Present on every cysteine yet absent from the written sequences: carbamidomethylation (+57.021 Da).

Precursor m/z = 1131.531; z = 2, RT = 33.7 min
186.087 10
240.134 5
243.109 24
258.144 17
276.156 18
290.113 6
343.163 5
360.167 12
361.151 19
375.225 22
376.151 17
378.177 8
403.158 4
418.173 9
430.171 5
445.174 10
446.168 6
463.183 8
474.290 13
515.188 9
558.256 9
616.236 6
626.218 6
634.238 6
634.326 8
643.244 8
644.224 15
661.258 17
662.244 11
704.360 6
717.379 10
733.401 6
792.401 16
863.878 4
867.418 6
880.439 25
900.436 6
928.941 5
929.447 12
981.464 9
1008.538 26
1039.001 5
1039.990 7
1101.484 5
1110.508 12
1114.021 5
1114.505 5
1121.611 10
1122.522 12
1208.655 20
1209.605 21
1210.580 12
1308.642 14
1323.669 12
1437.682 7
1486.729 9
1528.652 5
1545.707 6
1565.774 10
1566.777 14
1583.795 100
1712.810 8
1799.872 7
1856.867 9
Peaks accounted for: 276.156 is y(2); 375.225 is y(3); 474.290 is y(4); 717.379 is y(6); 880.439 is y(7); 1008.538 is y(8); 1121.611 is y(9); 1208.655 is y(10); 1323.669 is y(11); 1486.729 is y(12); 1583.795 is y(13); 792.401 is y(13)(2+); 1712.810 is y(14); 1799.872 is y(15); 900.436 is y(15)(2+); 1856.867 is y(16); 928.941 is y(16)(2+); 1039.001 is y(18)(2+); 186.087 is b(2); 243.109 is b(3); 1545.707 is b(14); 258.144 is y(2)-18; 1565.774 is y(13)-18; 1566.777 is y(13)-17; 446.168 is b(5)-17; 661.258 is b(7)-18; 662.244 is b(7)-17; 1528.652 is b(14)-17; 1122.522 is prec-18(2+); 343.163 is int. NEV; 376.151 is int. PYD; 463.183 is int. PYDS; 704.360 is int. PYDSIK
Call: ANGYGSEPYDSIKYNEVVEK - very strong, 99%
Mods: none
Formula: C100H148N24O36
Matched intensity: 64%
Backbone bonds with an ion: 16 of 19
Neutral mass: 2261.047 Da

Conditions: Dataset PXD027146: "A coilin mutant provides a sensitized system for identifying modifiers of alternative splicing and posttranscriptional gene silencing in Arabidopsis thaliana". Organism: Arabidopsis thaliana. The sample: strain: Col-0; material: seedlings; time: 2 weeks old. Digestion of the proteins employed trypsin. Mass spectrometer: Q Exactive. Fragmentation method: HCD.